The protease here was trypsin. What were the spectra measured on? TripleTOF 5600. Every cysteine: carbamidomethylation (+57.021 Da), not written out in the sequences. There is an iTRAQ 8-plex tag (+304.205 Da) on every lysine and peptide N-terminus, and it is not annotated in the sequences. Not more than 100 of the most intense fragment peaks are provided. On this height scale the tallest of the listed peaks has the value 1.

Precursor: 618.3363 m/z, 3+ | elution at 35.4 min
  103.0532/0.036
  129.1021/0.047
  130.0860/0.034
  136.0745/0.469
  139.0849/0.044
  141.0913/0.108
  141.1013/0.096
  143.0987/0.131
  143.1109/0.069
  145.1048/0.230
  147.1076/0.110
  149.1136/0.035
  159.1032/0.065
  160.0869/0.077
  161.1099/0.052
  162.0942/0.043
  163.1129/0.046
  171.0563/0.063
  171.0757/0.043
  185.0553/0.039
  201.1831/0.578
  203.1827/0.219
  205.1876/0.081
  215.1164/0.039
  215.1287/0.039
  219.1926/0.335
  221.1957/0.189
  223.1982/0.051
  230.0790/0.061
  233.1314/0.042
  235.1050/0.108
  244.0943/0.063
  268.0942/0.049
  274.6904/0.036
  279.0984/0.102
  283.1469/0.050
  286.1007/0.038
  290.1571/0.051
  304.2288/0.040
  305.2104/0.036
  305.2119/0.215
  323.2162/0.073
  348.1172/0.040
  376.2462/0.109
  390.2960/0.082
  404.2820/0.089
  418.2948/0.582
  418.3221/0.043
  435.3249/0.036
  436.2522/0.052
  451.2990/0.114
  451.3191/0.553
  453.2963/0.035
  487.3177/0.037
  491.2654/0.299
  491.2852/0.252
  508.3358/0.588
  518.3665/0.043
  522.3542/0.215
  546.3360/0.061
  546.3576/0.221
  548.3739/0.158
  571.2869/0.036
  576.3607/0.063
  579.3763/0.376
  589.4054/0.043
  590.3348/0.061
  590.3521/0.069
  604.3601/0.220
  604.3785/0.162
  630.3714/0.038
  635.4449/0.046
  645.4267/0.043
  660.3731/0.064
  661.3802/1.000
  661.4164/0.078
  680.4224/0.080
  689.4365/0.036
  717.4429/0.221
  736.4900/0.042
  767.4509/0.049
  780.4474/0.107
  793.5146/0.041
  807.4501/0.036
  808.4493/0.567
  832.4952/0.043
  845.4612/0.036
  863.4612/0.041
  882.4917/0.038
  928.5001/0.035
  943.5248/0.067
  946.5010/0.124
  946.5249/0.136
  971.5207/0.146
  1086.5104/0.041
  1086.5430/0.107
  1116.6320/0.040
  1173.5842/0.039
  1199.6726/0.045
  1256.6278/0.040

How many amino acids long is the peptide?
Number of residues: 11.

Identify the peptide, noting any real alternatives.
LQDFYDSTAGK
Certainty: 0.99

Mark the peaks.
451.3191 y1+ +K, 508.3358 y2+ +G, 579.3763 y3+ +A, 680.4224 y4+ +T, 767.4509 y5+ +S, 882.4917 y6+ +D, 418.2948 b1+ +L, 546.3576 b2+ +Q, 661.3802 b3+ +D, 808.4493 b4+ +F, 971.5207 b5+ +Y, 1086.5430 b6+ +D, 1173.5842 b7+ +S, 1256.6278 b8-H2O+, 390.2960 a1+, 518.3665 a2+, 943.5248 a5+, 244.0943 internal QD, 279.0984 internal YD, 136.0745 immonium Y, 305.2119 tag ion

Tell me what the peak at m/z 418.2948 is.
m/z 418.2948: b1+, the first residue (L), charge 1+.